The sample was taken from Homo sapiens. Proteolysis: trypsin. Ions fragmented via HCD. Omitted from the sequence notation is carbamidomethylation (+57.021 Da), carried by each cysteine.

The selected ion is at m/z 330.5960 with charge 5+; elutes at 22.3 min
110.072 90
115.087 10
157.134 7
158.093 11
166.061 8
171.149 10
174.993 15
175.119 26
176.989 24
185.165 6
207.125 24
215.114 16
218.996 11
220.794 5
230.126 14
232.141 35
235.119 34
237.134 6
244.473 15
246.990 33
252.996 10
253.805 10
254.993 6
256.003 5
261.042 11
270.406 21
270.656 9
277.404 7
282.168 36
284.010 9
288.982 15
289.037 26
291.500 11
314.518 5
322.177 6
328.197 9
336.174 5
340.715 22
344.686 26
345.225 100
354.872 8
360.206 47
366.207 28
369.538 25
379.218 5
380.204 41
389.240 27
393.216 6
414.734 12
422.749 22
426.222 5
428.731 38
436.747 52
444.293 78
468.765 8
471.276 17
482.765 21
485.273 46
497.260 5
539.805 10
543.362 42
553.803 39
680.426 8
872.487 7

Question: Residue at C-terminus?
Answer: Arginine, R.

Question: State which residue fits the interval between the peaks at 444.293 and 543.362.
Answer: The step is 99.069; valine (V) has residue mass 99.068 and matches it.

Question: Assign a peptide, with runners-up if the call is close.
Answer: HRKEHAIPHVVLGR, 0.99

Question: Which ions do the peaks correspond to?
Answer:
110.072,Imm-H
158.093,y1-NH3
175.119,y1
207.125,internal PH-CO
215.114,y2-NH3
230.126,b5+++
232.141,y2
235.119,internal PH
237.134,internal HV
253.805,b6+++
291.500,b7+++
328.197,y3-NH3
336.174,b5-NH3++
340.715,y6++
344.686,b5++
345.225,y3
369.538,b9+++
380.204,b6++
389.240,y7++
436.747,b7++
444.293,y4
485.273,b8++
543.362,y5
553.803,b9++
680.426,y6
872.487,b7

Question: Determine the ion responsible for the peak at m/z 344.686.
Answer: Assignment for m/z 344.686: b5++, i.e. the first 5 residues (HRKEH), charge 2+.

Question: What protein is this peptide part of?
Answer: Oxidative stress-induced growth inhibitor 1 (OSGIN1, Q9UJX0), residues 111 to 124.

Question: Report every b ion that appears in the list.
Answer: b5, b6, b7, b8 and b9.

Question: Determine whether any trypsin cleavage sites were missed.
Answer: Missed sites: 2, after R2 and K3.